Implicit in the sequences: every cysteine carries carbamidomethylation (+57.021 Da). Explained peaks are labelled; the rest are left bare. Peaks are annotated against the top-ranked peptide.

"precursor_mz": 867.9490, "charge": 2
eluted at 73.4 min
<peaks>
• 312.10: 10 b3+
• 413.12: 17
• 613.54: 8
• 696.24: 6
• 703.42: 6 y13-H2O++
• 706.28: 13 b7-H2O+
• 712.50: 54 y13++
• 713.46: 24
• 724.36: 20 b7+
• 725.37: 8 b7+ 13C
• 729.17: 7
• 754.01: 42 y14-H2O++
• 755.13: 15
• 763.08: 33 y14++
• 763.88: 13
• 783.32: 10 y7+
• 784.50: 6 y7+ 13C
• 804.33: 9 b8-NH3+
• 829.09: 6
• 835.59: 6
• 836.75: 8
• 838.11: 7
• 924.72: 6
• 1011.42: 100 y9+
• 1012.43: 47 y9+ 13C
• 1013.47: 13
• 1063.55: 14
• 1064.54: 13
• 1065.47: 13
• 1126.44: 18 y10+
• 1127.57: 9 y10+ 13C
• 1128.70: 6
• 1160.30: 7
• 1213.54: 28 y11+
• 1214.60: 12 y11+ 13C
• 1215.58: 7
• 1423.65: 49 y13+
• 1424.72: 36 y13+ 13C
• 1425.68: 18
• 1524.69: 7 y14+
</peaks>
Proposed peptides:
1) PLTPLSDPMSGFFGLR [90%]
Chemical formula: C80H123N19O22S
Precursor mass error: +1.4 ppm
Matched intensity: 71%
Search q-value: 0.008
Source protein: Dolichol-phosphate mannosyltransferase subunit 1 (TCDM_01225, V5C000)
Location: 154-169
Taxon: Trypanosoma cruzi
Order taken from the database: P1-L2, P4-L5, P8-M9, S10-R16

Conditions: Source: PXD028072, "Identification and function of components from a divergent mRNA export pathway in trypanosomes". Derived from Trypanosoma cruzi Dm28c. The sample: strain: Dm28c; genotype: wild type. Enzyme used for proteolysis: trypsin. Data acquired on LTQ Orbitrap XL ETD. Expect fragment mass errors of up to 0.5 m/z.